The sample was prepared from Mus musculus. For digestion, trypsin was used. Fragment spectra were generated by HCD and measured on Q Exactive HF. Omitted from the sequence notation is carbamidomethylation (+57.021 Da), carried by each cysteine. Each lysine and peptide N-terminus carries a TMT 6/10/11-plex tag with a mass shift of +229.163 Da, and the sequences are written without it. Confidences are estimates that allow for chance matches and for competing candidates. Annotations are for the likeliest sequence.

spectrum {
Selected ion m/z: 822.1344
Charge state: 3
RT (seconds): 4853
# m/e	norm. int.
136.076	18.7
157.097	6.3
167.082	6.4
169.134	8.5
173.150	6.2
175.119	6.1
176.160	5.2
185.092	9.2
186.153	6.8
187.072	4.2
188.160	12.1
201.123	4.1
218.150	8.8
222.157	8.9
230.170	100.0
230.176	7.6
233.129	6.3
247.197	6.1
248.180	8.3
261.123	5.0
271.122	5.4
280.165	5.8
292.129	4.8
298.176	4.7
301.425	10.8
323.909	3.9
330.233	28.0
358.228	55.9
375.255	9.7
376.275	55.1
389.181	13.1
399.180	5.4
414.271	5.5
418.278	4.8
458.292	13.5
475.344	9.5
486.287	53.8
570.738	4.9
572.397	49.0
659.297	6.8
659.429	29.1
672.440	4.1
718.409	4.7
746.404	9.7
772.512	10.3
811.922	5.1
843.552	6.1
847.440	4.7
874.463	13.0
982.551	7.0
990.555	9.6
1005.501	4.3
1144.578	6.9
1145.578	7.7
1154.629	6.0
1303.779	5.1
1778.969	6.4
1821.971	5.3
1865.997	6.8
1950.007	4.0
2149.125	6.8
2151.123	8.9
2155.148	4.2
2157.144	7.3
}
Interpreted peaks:
y(1) +K: 376.275
y(2) +V: 475.344
y(3) +P: 572.397
y(4) +S: 659.429
y(5) +L: 772.512
y(6) +A: 843.552
y(10): 1303.779
b(1) +Q: 358.228
b(2) +Q: 486.287
b(4) +PY: 746.404
b(5) +Q: 874.463
b(6) +M: 1005.501
b(7)-NH3: 1144.578
a(1): 330.233
a(2): 458.292
a(4): 718.409
internal-PS-CO: 157.097
internal-PS-H2O: 167.082
internal-PS: 185.092
internal-SL: 201.123
internal-PY-CO: 233.129
internal-PY: 261.123
internal-PSL-H2O: 280.165
internal-YQ: 292.129
internal-PSL: 298.176
internal-QPY: 389.181
immonium Y: 136.076
whole tag: 230.170
b(7)-NH3 isotope: 1145.578
Peptide: QQPYQMRPSLYALSPVK [99%]
Mods: only the fixed ones
Elemental formula: C107[13C]8H184N26[15N]2O29S
Calculated monoisotopic mass: 2463.3714 Da
Bonds covered: 12 of 16
Organism: Mus musculus
Measured neutral mass: 2463.381 Da
Residues the ladder does not order: P3-Y4, P8-Y11